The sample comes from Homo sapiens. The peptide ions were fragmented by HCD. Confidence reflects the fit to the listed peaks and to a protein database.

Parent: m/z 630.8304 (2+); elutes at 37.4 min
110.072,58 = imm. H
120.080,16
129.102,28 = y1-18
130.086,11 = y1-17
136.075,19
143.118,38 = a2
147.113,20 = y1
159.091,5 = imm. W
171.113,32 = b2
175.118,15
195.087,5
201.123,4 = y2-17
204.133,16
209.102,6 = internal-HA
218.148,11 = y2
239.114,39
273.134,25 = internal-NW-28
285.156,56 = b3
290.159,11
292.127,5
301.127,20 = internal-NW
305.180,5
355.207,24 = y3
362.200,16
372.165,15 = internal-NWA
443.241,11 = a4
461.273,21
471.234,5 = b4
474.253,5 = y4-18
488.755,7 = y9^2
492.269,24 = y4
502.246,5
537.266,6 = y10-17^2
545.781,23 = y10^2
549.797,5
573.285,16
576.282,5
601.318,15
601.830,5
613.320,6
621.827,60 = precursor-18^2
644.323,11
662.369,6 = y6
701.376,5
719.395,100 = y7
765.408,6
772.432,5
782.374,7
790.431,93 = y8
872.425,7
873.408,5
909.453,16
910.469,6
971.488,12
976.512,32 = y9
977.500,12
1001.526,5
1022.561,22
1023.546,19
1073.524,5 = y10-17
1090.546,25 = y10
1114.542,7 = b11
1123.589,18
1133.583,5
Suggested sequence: AVNWAGGLHHAK, 0.90
PTMs: none
Chemical formula: C57H85N19O14
Calculated monoisotopic mass: 1259.6523 Da
Mass error: -4.8 ppm
Share of listed intensity explained: 66%
Cleavages seen: 9 of 11
Residues whose order the peaks leave open: A1-V2, G7-L8